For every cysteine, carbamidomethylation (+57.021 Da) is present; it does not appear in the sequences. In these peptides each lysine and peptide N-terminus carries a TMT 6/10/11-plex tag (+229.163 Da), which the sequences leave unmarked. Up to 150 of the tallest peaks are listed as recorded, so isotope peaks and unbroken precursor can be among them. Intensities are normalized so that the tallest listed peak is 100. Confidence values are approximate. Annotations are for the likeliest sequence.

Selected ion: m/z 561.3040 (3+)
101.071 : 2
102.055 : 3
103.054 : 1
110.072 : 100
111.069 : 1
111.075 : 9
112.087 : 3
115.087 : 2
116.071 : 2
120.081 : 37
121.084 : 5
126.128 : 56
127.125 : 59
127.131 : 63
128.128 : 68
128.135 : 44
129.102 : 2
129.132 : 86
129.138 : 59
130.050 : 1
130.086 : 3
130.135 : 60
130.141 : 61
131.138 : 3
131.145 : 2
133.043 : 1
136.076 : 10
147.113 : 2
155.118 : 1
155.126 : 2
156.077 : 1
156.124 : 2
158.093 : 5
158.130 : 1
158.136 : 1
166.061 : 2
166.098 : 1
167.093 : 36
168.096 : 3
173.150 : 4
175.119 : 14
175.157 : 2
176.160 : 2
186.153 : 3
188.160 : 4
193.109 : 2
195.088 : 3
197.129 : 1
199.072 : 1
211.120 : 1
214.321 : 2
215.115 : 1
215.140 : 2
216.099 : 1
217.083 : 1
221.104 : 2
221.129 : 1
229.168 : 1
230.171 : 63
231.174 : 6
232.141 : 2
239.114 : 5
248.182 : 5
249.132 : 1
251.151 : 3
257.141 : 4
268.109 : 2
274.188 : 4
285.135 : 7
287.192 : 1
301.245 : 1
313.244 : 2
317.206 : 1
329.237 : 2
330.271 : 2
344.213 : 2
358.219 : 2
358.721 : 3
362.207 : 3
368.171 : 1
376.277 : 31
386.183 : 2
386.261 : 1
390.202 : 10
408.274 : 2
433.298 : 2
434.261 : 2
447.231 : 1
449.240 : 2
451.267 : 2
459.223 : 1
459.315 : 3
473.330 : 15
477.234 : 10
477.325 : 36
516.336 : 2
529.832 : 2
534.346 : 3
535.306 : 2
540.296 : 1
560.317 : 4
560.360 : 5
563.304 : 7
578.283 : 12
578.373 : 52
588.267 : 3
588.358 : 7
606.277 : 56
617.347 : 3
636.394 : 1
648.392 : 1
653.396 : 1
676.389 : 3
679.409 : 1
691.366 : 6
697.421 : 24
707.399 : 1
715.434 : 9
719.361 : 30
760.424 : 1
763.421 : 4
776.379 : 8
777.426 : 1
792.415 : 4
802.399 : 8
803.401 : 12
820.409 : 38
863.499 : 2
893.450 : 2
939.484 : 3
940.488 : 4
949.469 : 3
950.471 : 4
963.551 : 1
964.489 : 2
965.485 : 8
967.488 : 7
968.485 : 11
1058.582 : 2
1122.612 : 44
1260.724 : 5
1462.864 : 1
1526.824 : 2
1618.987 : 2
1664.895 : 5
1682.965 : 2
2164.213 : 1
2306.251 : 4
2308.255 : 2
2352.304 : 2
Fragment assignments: 376.28 y(1) | 477.33 y(2) | 578.37 y(3) | 715.43 y(4) | 358.22 y(4)^2+ | 963.55 y(6) | 390.20 b(1) | 477.23 b(2) | 606.28 b(3) | 719.36 b(4) | 820.41 b(5) | 459.32 y(2)-H2O | 560.36 y(3)-H2O | 697.42 y(4)-H2O | 459.22 b(2)-H2O | 588.27 b(3)-H2O | 802.40 b(5)-H2O | 949.47 b(6)-H2O | 362.21 a(1) | 449.24 a(2) | 578.28 a(3) | 691.37 a(4) | 792.42 a(5) | 197.13 IT-H2O internal | 199.07 SE-H2O internal | 211.12 HT-CO internal | 215.14 IT internal | 217.08 SE internal | 221.10 HT-H2O internal | 239.11 HT internal | 257.14 FH-CO internal | 285.14 FH internal | 368.17 TFH-H2O internal | 386.18 TFH internal | 102.06 immonium E | 110.07 immonium H | 120.08 immonium F | 133.04 immonium C(cam) | 230.17 cleaved tag | 126.13 reporter | 127.13 reporter | 127.13 reporter | 128.13 reporter | 128.14 reporter | 129.13 reporter | 129.14 reporter | 130.14 reporter | 130.14 reporter | 131.14 reporter | 131.15 reporter | 111.08 immonium H isotope | 121.08 immonium F isotope | 231.17 cleaved tag isotope | 950.47 b(6)-H2O isotope
Interpretation: CSEITFHTTK
Estimated confidence: confident
Other candidates: nothing close
Modified residues: only the fixed ones
Molecular formula: C68[13C]8H122N16[15N]2O22S
Theoretical neutral mass: 1680.8911 Da
Precursor error: -0.5 ppm
From protein: Diacylglycerol kinase alpha (DGKA, P23743)
Location: 682-691
Taxon: Homo sapiens
Stretches of unproven order: none

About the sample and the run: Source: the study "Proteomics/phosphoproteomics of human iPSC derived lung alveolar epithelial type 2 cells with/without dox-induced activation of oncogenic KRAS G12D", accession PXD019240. Taxonomy: Homo sapiens. The sample: strain: iPSC line with NKX2-1 GFP and SFTPC tdTomato reporters; material: iPSC-derived alveolar epithelial type 2 cells; genotype: doxycycline-inducible KRAS G12D in AAVS1; extract: whole proteome; tmt mix: doxycycline vs vehicle. Enzyme: trypsin. Acquisition instrument: Q Exactive HF-X. Multiply charged fragments may be listed at their singly charged m/z, since the data were charge-deconvoluted.